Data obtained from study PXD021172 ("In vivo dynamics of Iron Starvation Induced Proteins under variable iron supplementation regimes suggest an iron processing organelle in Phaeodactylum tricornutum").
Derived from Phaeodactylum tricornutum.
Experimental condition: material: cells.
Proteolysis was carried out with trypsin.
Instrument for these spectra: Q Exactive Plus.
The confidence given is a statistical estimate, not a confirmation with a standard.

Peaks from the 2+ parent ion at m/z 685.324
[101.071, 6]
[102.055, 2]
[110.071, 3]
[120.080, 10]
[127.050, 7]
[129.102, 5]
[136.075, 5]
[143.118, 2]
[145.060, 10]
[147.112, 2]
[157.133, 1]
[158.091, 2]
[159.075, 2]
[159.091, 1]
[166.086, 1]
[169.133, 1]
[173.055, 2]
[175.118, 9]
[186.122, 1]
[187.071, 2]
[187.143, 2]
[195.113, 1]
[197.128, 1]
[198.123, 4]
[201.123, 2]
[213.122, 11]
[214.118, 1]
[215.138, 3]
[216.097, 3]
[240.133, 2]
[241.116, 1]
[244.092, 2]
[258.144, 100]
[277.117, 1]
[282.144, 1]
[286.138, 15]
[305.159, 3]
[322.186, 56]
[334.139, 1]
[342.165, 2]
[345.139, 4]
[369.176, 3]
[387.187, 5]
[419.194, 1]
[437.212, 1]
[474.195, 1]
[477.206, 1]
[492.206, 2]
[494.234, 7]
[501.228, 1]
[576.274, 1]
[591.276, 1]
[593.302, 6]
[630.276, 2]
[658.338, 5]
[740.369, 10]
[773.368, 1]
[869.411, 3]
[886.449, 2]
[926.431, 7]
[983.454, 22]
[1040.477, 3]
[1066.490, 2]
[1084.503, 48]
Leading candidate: [Carbamidomethyl]-DITGGEFVGDFR
Match confidence: more likely than not, 70%
Not ruled out: D[Carbamidomethyl]ITGGEFVGDFR (less likely, 15%)
The doubt is over which residue is modified.
Neutral mass: 1368.633 Da
Ions assigned (top candidate): Imm-E (102.055) | Imm-F (120.080) | a1 (145.060) | y1-NH3 (158.091) | int. TG (159.075) | b1 (173.055) | y1 (175.118) | int. GE (187.071) | int. IT-CO (187.143) | int. IT-H2O (197.128) | int. IT (215.138) | int. TGG (216.097) | int. GGE (244.092) | a2 (258.144) | int. EF (277.117) | b2 (286.138) | y2-NH3 (305.159) | y2 (322.186) | int. GEF (334.139) | int. TGGE (345.139) | b3-H2O (369.176) | b3 (387.187) | int. FVGD (419.194) | y3 (437.212) | y4-NH3 (477.206) | y4 (494.234) | b5 (501.228) | y5-NH3 (576.274) | y5 (593.302) | b6 (630.276) | y6 (740.369) | y7 (869.411) | y8 (926.431) | y9 (983.454) | y10-H2O (1066.490) | y10 (1084.503)